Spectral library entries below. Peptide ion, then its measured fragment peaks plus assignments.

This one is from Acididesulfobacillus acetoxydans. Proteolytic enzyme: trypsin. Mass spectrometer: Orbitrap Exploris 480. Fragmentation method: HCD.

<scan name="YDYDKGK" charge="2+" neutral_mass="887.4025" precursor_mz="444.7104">
<masses>136.0764 129.1030 159.1137 725.3509 610.3234 573.2932 646.3823 251.1045 175.1200 684.3251 187.1083 757.4169 702.3297 279.0978 131.1189 774.4370 147.1142 332.2312 110.0720 245.1139 726.3636 233.0935 218.1520 379.2134 428.2635 242.1518 102.0556 447.2596 229.1310 500.2596 259.0940 130.0869 244.1318 427.2497 426.7495 275.2109 225.1256 322.6981 356.1514 761.3486</masses>
<heights>100 51 45 38 34 26 24 17 17 17 16 13 13 12 12 12 12 11 11 10 10 9 8 8 8 7 7 7 7 6 6 6 6 6 6 6 6 5 5 5</heights>
<assignment>"imm(Y)" "y1-H2O" "" "y6" "y5" "" "" "a2" "" "" "y2-NH3" "" "" "b2" "" "" "y1" "y3" "" "" "" "" "" "" "" "" "" "y4" "" "" "" "y1-NH3" "int DK" "" "" "" "" "" "" ""</assignment>
</scan>
Certainty: very strong

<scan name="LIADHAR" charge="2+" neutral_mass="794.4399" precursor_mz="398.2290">
<masses>569.2817 199.1815 383.2169 682.3659 498.2430 341.6866 285.1448 227.1766 175.1199 552.2551 246.1571 551.2722 324.1323 366.1901 192.1125 249.6262 571.3201 110.0718 129.1034 395.1707 157.1344 490.2563</masses>
<heights>100 49 30 17 13 12 9 9 6 5 3 3 3 2 2 2 2 2 2 2 1 1</heights>
<assignment>"y5" "a2" "y3" "y6" "y4" "y6(2+)" "y5(2+)" "b2" "y1" "y5-NH3" "y2" "y5-H2O" "int ADH" "y3-NH3" "" "y4(2+)" "" "imm(H)" "" "int ADHA" "" ""</assignment>
</scan>
Certainty: very strong

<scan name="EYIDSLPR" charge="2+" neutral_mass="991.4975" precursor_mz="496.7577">
<masses>587.3176 129.1029 700.4019 472.2898 110.0718 116.0711 265.1195 159.1135 707.3975 247.1086 272.1731 805.4492 136.0764 293.1143 706.3927 175.1194 298.1426 201.1244 186.0884 147.1141 257.1642 255.1467 385.2576 863.4755 509.7521 741.4898 509.2538 101.0718 199.1452 229.1199 606.3483 102.0561 631.3272 275.1048 187.1089 804.4514 559.3648 120.0816 129.0669 185.1660</masses>
<heights>100 56 47 46 41 41 39 33 31 21 20 18 17 14 13 12 10 9 9 9 9 8 8 8 8 8 8 8 8 8 8 8 8 7 7 7 7 7 7 6</heights>
<assignment>"y5" "" "y6" "y4" "" "" "a2" "" "" "" "y2" "" "imm(Y)" "b2" "" "y1" "" "int SL" "" "" "" "y2-NH3" "y3" "" "" "" "" "" "" "int ID" "" "a1" "" "b2-H2O" "" "" "" "" "" ""</assignment>
</scan>
Certainty: very strong

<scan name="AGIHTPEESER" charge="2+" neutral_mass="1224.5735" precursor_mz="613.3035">
<masses>581.3071 604.2970 549.2594 746.3347 572.3013 517.2607 847.3865 483.7203 941.4499 110.0718 452.7396 548.7849 540.2574 516.7870 492.7255 776.3444 531.7897 379.2089 480.2605 540.7499 393.2013 514.2629 508.2578 836.4722 175.1190 737.3920 984.4397 239.1161 441.2202 563.7876 268.1307 129.1027 240.1349 595.7900 227.1030 870.4011 351.2141 507.2534 186.0876 607.6307</masses>
<heights>100 36 28 27 20 17 14 13 11 11 10 9 8 8 7 7 7 6 6 5 5 5 5 5 5 5 5 4 4 4 4 4 4 4 4 4 4 3 3 3</heights>
<assignment>"" "p-H2O(2+)" "y9(2+)" "y6" "" "" "y7" "y8-H2O(2+)" "" "imm(H)" "" "" "y9-H2O(2+)" "" "y8(2+)" "" "" "b4" "b5" "y9-NH3(2+)" "" "" "" "" "y1" "" "y8" "" "" "" "" "" "" "" "" "" "a4" "" "" ""</assignment>
</scan>
Certainty: strong

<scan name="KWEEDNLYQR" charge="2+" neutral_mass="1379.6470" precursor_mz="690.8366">
<masses>651.2858 129.1029 1066.4861 1252.5649 458.2983 682.3180 922.4542 693.3698 937.4358 175.1207 1060.3798 681.3700 147.1135 298.1571 808.3996 811.4344 159.0924 136.0764 120.0813 496.7694 466.2423 681.8491 110.0717 921.4604 283.1454 931.3376 437.2159 382.2306 880.4298 631.3304 101.1079 237.1008 246.1242 255.1103 130.0866 303.1779 711.3824 101.0710 727.2540 710.3842</masses>
<heights>100 88 86 71 38 37 37 26 26 24 21 20 18 18 18 16 16 16 14 14 12 12 12 12 11 10 9 9 9 9 8 8 8 8 7 7 7 7 7 7</heights>
<assignment>"" "" "y8" "y9" "" "p-NH3(2+)" "" "y5" "y7" "y1" "" "" "" "b2-NH3" "y6" "" "imm(W)" "imm(Y)" "" "" "y3" "" "" "" "" "" "" "" "" "" "a1" "" "" "" "" "y2" "" "imm(Q)" "" ""</assignment>
</scan>
Certainty: very strong